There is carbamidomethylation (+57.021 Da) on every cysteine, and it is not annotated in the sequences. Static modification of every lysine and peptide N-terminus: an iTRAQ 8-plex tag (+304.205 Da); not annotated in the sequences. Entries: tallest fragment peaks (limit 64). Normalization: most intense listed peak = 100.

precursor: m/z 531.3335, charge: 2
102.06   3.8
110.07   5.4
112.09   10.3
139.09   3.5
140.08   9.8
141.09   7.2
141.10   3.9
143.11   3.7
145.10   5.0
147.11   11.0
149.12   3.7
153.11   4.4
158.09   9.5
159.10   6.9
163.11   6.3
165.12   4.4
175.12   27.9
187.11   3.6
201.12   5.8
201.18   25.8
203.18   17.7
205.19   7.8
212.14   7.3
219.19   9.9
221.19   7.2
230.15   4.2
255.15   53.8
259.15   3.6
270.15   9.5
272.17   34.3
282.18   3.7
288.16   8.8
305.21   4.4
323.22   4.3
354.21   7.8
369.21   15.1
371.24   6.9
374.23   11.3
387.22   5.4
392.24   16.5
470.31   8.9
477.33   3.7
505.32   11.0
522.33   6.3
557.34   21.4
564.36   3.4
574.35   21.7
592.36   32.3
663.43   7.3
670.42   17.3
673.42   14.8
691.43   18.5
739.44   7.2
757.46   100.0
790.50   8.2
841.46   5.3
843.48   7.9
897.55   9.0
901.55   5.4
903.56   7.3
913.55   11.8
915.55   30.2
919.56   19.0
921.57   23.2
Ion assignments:
* 175.12 = y1 +R
* 272.17 = y2 +P
* 371.24 = y3 +V
* 470.31 = y4 +V
* 557.34 = y5 +S
* 670.42 = y6 +L
* 392.24 = b1 +S
* 505.32 = b2 +L
* 592.36 = b3 +S
* 691.43 = b4 +V
* 790.50 = b5 +V
* 158.09 = y1-NH3
* 255.15 = y2-NH3
* 354.21 = y3-NH3
* 574.35 = b3-H2O
* 673.42 = b4-H2O
* 477.33 = a2
* 564.36 = a3
* 663.43 = a4
* 522.33 = p-H2O^2+
* 187.11 = int SV
* 201.12 = int LS
* 112.09 = imm R-NH3
Candidates:
  SLSVVPR (99%)
Modifications: only the fixed ones; Chemical formula: C40[13C]7H84N13[15N]O13; Error: -2.2 ppm; Share of listed intensity explained: 44%; Bond coverage: 6 of 6; Precursor neutral mass: 1060.652 Da; Order not fixed by the main ion series: none

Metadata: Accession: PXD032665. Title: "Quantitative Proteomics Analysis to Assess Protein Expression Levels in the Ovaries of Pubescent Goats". organism=Capra hircus. Experimental condition: strain: Anhui white goat; material: ovary; itraq mix: prepubertal and pubertal ovaries. Digestion enzyme: trypsin. The measurements were made on Q Exactive HF.